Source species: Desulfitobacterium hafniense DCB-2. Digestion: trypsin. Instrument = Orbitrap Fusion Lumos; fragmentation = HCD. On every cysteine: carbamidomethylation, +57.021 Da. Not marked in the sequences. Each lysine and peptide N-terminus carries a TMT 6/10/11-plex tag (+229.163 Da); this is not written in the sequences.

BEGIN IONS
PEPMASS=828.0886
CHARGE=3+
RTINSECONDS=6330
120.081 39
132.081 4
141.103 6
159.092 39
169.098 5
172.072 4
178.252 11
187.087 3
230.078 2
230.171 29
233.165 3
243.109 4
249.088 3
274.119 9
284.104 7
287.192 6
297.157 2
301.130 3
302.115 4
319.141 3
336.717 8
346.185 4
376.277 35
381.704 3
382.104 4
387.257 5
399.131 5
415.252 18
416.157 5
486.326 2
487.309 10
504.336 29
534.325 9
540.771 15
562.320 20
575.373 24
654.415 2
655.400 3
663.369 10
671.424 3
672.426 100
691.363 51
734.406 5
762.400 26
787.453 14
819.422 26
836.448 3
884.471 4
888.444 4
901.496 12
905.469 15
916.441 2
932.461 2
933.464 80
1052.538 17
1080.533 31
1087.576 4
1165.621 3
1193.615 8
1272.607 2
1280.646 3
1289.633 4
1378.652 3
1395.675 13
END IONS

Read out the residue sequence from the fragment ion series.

The neutral mass of the precursor (m/z 828.0886, 3+) is 2481.244 Da.

Reading from the C-terminal end, the y series starts at water plus a proton (19.018):
y1 376.277: +357.259 = K(+229.16)
y2 504.336: +128.059 = Q
y3 575.373: +71.037 = A
y4 672.426: +97.053 = P
y5 787.453: +115.027 = D
y6 901.496: +114.043 = N
y7 1087.576: +186.080 = W
y9 1289.633: +202.057 = a gap that could be D + S
Last y ion to whole peptide (MH+): 1192.62 = residues not identified by this step

b ladder (N-terminus first), start = proton (1.007):
b1 287.192: +286.185 = G with the terminal +229.16
b2 415.252: +128.060 = Q
b3 562.320: +147.068 = F
b4 691.363: +129.043 = E
b5 762.400: +71.037 = A
b6 819.422: +57.022 = G
b7 933.464: +114.042 = N
b8 1080.533: +147.069 = F
b9 1193.615: +113.082 = L/I
b10 1280.646: +87.031 = S
b11 1395.675: +115.029 = D

The spectrum is assigned to GQFEAGNFLSDWNDPAQK, calculated mass 2481.233 Da. The masses do not tell L from I, so that choice is not read from the ladders.

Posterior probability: 99%
Explained peaks:
y4: 672.426
b7: 933.464
b4: 691.363
immonium W: 159.092
immonium F: 120.081
y1: 376.277
b8: 1080.533
y2: 504.336
intact tag: 230.171
b5: 762.400
b6: 819.422
y3: 575.373
b3: 562.320
b2: 415.252
a8: 1052.538
a7: 905.469
y5: 787.453
b11: 1395.675
y6: 901.496
a4: 663.369
y2-NH3: 487.309
int. DW-CO: 274.119
a3: 534.325
y4(2+): 336.717
b9: 1193.615
int. PA-CO: 141.103
b1: 287.192
a5: 734.406
a2: 387.257
int. PA: 169.098
int. DWN: 416.157
y9: 1289.633
int. AGN: 243.109
int. DW: 302.115
y6-NH3: 884.471
y7: 1087.576
int. GN: 172.072
b11-NH3: 1378.652
a9: 1165.621
y4-NH3: 655.400
int. WN: 301.130
b10: 1280.646
int. GNF: 319.141
int. PAQ: 297.157
y4-H2O: 654.415
y2-H2O: 486.326
b7-NH3: 916.441
int. ND: 230.078
y9-NH3: 1272.607